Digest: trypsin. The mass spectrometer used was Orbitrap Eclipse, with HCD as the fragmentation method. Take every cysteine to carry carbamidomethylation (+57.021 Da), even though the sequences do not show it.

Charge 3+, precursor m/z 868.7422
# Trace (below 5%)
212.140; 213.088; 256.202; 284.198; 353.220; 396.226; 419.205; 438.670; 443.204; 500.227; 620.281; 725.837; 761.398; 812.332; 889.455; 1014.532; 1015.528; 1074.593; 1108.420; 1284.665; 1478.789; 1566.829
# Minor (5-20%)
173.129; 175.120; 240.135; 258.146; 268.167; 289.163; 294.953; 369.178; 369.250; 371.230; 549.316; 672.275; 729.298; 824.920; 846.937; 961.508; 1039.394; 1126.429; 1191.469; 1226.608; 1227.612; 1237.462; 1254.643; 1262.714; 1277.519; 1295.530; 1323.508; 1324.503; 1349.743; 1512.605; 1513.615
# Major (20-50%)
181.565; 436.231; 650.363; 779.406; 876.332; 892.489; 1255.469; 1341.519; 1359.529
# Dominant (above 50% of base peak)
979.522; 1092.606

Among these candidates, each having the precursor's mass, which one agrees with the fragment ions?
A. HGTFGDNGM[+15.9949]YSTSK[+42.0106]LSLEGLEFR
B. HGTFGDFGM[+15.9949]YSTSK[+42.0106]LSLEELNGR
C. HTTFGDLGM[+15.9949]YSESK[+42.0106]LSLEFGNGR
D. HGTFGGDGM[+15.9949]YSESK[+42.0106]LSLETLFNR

Option D.

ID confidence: 99%
Interpreted peaks: 175.12: y(1), 240.14: internal SK[+42.0106]-H2O, 256.20: internal K[+42.0106]L-CO, 258.15: internal SK[+42.0106], 284.20: internal K[+42.0106]L, 289.16: y(2), 353.22: internal SK[+42.0106]L-H2O, 371.23: internal SK[+42.0106]L, 419.21: y(3)-NH3, 436.23: y(3), 438.67: b(9) 2+, 443.20: b(4), 500.23: b(5), 549.32: y(4), 650.36: y(5), 672.28: b(7), 729.30: b(8), 761.40: y(6)-H2O, 779.41: y(6), 812.33: b(9)-CH4SO, 876.33: b(9), 892.49: y(7), 961.51: y(8)-H2O, 979.52: y(8), 1039.39: b(10), 1074.59: y(9)-H2O, 1092.61: y(9), 1108.42: b(11)-H2O, 1126.43: b(11), 1191.47: b(12)-CH4SO, 1237.46: b(12)-H2O, 1255.47: b(12), 1262.71: y(10), 1324.50: b(13)-H2O, 1349.74: y(11), 1478.79: y(12), 1512.61: b(14), 1513.62: b(14) isotope